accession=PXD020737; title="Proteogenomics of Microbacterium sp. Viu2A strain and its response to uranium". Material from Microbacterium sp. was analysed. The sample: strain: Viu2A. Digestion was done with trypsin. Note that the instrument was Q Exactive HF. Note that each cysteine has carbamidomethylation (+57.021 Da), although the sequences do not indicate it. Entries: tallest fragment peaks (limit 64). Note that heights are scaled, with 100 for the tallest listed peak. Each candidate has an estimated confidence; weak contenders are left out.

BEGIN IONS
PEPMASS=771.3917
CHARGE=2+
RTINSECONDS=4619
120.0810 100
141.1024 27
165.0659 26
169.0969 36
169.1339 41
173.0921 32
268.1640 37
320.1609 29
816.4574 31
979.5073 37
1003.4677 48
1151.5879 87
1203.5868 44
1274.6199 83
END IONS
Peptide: APVATVDDLDDAIAR - probable
Precursor error: -2.9 ppm
Explained intensity: 46%
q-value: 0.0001
Measured neutral mass: 1540.769 Da
Identified fragments:
- y9, 1003.4677
- y11, 1203.5868
- y12, 1274.6199
- b2, 169.0969
- b3, 268.1640
- a2, 141.1024
- int. AT, 173.0921